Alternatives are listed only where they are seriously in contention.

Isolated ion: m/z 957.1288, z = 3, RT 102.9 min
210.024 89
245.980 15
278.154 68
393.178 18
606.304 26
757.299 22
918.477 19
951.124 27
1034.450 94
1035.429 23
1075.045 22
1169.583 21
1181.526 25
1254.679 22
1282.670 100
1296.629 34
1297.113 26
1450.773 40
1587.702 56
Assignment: IRGVESGGEVQGLPAHTFPTDDGGVDMK
Conf.: highly likely
Mods: none | Theoretical neutral mass: 2868.3712 Da | Matched intensity: 77% | Cleavages seen: 9 of 27 | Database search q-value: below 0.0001 | Source protein: Type VI secretion system sheath protein TssC1 (tssC1, Q9I748) | Location: 303-330 | Taxon: Pseudomonas aeruginosa | Neutral mass: 2868.365 Da
Explained peaks:
- 278.154: y2
- 393.178: y3
- 606.304: y6
- 1034.450: y10
- 1181.526: y11
- 1587.702: y15
- 1169.583: b12
- 1282.670: b13
- 1450.773: b15
- 918.477: b18++
- 1075.045: b21++
- 1296.629: b26++
- 1254.679: a13
- 951.124: parent-H2O+++

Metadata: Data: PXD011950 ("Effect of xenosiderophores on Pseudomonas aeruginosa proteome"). The sample under study is from Pseudomonas aeruginosa PAO1. Sample details: strain: PAO1; material: cell lysate; medium: iron-starvation medium. For digestion, trypsin was used. Mass spectrometer: Q Exactive.